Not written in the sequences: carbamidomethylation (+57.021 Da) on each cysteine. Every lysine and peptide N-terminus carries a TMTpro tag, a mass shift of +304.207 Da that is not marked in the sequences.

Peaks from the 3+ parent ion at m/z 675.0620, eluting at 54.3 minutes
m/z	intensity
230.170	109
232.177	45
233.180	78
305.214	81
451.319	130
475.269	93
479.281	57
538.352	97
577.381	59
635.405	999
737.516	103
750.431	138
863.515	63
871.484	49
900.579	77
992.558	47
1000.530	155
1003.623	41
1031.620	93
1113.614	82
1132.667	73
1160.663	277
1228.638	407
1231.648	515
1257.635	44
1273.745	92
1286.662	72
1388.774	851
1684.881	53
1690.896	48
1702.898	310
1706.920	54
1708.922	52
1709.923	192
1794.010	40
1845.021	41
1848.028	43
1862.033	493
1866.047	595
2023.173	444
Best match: KYMELDPSK - 0.99
Calculated monoisotopic mass: 2022.1641 Da; Precursor error: +0.0 ppm; Share of listed intensity explained: 50%; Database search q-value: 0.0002; Protein: RAS protein activator like 1 (Rasal1, D3ZHY9); Neutral mass: 2022.164 Da; Order not shown by the fragments: none
What each peak is:
whole tag 305.21
y1+ 451.32
y2+ 538.35
y3+ 635.41
b1+ 737.52
y4+ 750.43
y5+ 863.52
b2+ 900.58
y6+ 992.56
a3+ 1003.62
b3+ 1031.62
a4+ 1132.67
b4+ 1160.66
b5+ 1273.75
y8+ 1286.66
b6+ 1388.77
prec+ 2023.17

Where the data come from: In terms of species, the sample is from Rattus norvegicus. Sample conditions: material: hippocampus; time: aged (70 weeks old at start); tmt mix: ethanol gavage and water gavage rats; fraction: 10. Digest: trypsin. The data come from Q Exactive HF.